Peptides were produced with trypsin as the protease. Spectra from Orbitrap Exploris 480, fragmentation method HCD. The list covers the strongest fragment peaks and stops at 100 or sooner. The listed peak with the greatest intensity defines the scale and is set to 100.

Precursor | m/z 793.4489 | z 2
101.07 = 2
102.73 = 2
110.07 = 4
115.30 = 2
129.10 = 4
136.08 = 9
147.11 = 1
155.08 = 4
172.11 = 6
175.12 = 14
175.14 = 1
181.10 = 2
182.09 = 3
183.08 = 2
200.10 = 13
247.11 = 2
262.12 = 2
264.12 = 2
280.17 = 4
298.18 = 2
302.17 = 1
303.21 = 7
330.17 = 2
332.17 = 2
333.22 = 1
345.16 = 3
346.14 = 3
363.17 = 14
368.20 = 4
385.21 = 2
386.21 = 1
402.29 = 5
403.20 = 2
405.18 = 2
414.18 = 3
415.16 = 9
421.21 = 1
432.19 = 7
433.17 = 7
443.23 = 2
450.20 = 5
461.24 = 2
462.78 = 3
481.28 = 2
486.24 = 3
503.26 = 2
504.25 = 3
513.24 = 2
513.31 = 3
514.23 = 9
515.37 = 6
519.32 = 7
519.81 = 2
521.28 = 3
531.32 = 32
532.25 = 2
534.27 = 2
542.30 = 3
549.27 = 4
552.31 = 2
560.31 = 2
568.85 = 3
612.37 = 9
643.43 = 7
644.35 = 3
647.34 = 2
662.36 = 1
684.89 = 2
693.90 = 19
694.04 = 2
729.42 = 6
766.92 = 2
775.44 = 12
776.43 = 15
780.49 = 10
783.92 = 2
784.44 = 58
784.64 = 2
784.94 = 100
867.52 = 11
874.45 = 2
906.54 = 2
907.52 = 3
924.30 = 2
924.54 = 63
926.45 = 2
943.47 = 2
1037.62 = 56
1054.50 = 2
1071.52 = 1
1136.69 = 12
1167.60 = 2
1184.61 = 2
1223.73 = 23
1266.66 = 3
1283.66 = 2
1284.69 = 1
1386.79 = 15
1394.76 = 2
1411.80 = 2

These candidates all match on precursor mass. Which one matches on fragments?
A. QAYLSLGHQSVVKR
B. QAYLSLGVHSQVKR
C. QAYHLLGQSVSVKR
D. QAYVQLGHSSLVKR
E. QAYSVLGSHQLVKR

It is E, QAYSVLGSHQLVKR.

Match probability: 0.99
Annotated peaks:
175.12 → y(1)+
303.21 → y(2)+
402.29 → y(3)+
515.37 → y(4)+
643.43 → y(5)+
780.49 → y(6)+
867.52 → y(7)+
924.54 → y(8)+
462.78 → y(8)++
1037.62 → y(9)+
519.32 → y(9)++
1136.69 → y(10)+
568.85 → y(10)++
1223.73 → y(11)+
612.37 → y(11)++
1386.79 → y(12)+
693.90 → y(12)++
729.42 → y(13)++
200.10 → b(2)+
363.17 → b(3)+
450.20 → b(4)+
549.27 → b(5)+
662.36 → b(6)+
943.47 → b(9)+
1071.52 → b(10)+
1184.61 → b(11)+
906.54 → y(8)-H2O+
907.52 → y(8)-NH3+
684.89 → y(12)-H2O++
182.09 → b(2)-H2O+
183.08 → b(2)-NH3+
345.16 → b(3)-H2O+
346.14 → b(3)-NH3+
432.19 → b(4)-H2O+
433.17 → b(4)-NH3+
532.25 → b(5)-NH3+
644.35 → b(6)-H2O+
926.45 → b(9)-NH3+
1054.50 → b(10)-NH3+
1266.66 → b(12)-NH3+
1394.76 → b(13)-NH3+
101.07 → a(1)+
172.11 → a(2)+
521.28 → a(5)+
784.44 → precursor-H2O++
784.94 → precursor-NH3++
421.21 → internal AYSV
110.07 → imm. H
136.08 → imm. Y